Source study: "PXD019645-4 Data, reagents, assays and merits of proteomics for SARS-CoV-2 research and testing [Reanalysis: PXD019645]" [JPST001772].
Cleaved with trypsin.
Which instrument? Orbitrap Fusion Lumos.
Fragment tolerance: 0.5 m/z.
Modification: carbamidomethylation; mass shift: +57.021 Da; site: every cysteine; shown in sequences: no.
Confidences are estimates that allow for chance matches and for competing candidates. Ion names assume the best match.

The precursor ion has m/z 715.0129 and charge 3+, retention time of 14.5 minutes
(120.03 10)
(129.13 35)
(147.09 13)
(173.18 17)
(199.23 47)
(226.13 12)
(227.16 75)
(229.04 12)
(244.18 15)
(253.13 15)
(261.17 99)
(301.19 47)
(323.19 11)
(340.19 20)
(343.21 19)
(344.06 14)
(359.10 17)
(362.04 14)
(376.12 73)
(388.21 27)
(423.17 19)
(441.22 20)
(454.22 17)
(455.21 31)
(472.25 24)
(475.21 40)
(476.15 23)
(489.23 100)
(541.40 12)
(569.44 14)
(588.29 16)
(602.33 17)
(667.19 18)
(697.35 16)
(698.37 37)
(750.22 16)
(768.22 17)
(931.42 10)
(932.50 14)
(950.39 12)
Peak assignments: 147.09 -> y1 +K; 301.19 -> y3 +PG; 388.21 -> y4 +S; 475.21 -> y5 +S; 588.29 -> y6 +I; 931.42 -> y9 +DDL; 253.13 -> b2 +DH; 340.19 -> b3 +S; 667.19 -> b6 +TPE; 768.22 -> b7 +T; 541.40 -> b10^2 +LSI; 129.13 -> y1-H2O; 423.17 -> b4-H2O; 750.22 -> b7-H2O; 950.39 -> b9-H2O; 441.22 -> b4 or b8^2
ID: DHSTPETLSIMDDLISSPGK [0.99]
Monoisotopic mass: 2142.0151 Da | Matched intensity: 32% | Bonds covered: 11 of 19 | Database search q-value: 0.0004 | Measured neutral mass: 2142.017 Da | Residues whose order the peaks leave open: D1-H2, T4-E6, L8-I10, D12-L14, P18-G19